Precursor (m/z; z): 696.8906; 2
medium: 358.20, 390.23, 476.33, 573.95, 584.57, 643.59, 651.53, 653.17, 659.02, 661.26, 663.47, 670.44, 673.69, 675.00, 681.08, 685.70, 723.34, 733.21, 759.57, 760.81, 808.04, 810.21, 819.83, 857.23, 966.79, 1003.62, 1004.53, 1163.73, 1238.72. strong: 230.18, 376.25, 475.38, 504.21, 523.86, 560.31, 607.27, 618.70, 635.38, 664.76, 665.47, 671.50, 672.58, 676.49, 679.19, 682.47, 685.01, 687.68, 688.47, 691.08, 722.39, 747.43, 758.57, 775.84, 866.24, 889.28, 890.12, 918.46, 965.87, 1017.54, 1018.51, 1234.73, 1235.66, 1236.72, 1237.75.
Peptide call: [TMT6plex]-C[Carbamidomethyl]NMSPVVK[TMT6plex]
Posterior probability: 99%
Mods: a TMT 6/10/11-plex tag on the N-terminus, carbamidomethylation on C1 and a TMT 6/10/11-plex tag on K8
Error: -0.3 ppm
Explained intensity: 36%
Cleavages seen: 6 of 7
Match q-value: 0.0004
Taxon: Homo sapiens
Observed mass: 1391.767 Da
Residues whose order the peaks leave open: P5-V6
What each peak is: 358.20 [y1-H2O], 376.25 [y1], 390.23 [b1], 475.38 [y2], 504.21 [b2], 607.27 [a3], 635.38 [b3], 671.50 [y4], 672.58 [y4 M+1], 687.68 [parent-H2O^2], 722.39 [b4], 723.34 [b4 M+1], 758.57 [y5], 759.57 [y5 M+1], 918.46 [b6], 1003.62 [y7], 1004.53 [y7 M+1], 1017.54 [b7], 1018.51 [b7 M+1]

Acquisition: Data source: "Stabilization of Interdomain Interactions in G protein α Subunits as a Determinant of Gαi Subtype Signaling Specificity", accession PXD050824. Taxon: Homo sapiens. The peptides result from digestion with trypsin. Instrument = Orbitrap Fusion; fragmentation = CID. Fragment m/z values are accurate only to about 0.5.